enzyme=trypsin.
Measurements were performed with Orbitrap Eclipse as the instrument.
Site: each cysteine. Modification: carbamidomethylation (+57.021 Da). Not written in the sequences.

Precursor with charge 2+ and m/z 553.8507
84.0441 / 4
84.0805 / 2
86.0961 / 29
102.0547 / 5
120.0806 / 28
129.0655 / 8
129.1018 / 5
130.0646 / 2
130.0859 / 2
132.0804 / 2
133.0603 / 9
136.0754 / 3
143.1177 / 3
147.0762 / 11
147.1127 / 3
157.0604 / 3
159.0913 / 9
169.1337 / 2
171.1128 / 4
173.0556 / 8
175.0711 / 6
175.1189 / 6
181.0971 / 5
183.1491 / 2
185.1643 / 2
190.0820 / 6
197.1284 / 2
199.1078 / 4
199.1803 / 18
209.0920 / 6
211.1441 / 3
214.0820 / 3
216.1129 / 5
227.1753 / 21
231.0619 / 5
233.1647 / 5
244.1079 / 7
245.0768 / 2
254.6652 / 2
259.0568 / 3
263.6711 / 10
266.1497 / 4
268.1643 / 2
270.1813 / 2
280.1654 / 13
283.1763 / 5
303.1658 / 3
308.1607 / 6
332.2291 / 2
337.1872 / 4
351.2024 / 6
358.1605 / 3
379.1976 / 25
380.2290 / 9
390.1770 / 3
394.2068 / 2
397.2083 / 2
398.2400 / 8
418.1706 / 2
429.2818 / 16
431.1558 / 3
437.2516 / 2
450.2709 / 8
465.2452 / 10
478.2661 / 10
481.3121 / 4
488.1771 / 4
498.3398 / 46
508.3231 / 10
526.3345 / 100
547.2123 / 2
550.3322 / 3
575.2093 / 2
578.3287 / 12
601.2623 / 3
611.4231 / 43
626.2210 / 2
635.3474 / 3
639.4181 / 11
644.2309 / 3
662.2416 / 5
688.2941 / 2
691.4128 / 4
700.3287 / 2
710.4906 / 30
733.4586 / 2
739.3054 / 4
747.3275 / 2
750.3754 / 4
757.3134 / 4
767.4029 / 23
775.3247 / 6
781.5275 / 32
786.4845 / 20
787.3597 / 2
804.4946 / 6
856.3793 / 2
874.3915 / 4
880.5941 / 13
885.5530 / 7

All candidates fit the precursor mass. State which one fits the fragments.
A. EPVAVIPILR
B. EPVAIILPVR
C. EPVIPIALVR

Candidate A. Ion matches (b and y): 7 for A, 5 for B and 3 for C.

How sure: very high, 99%
Peak annotations: 498.3398 [y4], 611.4231 [y5], 781.5275 [y7], 710.4906 [y6], 86.0961 [L/I immonium], 379.1976 [b4-H2O], 880.5941 [y8], 478.2661 [b5-H2O], 175.1189 [y1], 308.1607 [b3-H2O], 209.0920 [b2-H2O], 102.0547 [a1], 84.0441 [E-H2O immonium], 199.1078 [a2], 481.3121 [y4-NH3], 270.1813 [internal-VAV], 397.2083 [b4], 268.1643 [internal-PVA]
Further peaks fit a co-eluting peptide: SSGWEDLVFIPPGKK, 3+, precursor 553.96. Ions: 147.1127 [y1], 175.0711 [b2], 332.2291 [y3], 418.1706 [b4], 429.2818 [y4], 526.3345 [y5], 547.2123 [b5], 639.4181 [y6], 662.2416 [b6], 775.3247 [b7], 786.4845 [y7], 874.3915 [b8], 885.5530 [y8]